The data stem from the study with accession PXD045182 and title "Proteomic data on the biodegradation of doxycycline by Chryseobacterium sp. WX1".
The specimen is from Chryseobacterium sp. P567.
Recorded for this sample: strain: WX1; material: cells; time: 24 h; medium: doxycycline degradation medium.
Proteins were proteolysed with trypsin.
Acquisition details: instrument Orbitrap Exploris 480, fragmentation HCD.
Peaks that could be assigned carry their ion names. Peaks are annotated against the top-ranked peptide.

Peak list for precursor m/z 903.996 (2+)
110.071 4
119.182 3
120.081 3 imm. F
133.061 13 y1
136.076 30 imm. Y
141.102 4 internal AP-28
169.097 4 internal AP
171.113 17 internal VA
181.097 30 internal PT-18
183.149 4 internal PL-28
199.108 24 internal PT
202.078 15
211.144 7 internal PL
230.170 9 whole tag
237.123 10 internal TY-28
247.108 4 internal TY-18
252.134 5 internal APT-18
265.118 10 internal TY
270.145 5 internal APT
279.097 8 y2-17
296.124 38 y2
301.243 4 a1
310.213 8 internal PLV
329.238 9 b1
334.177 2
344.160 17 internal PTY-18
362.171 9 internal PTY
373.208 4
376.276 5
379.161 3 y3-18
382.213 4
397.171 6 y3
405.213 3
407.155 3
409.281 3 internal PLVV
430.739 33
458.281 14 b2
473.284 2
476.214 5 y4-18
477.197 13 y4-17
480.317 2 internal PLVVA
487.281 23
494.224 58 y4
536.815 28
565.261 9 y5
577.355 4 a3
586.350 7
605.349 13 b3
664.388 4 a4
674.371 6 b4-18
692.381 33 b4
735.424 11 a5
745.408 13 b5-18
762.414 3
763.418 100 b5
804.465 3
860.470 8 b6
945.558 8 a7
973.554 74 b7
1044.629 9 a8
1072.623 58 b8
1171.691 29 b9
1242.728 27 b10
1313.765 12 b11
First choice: (+229.16)-VEFSAPLVVAAPTYN
Est. probability: 99%
Modifications: a TMT 6/10/11-plex tag on the N-terminus; Chemical formula: C82[13C]4H132N17[15N]O24; Bonds covered: 14 of 14; Order taken from the database: none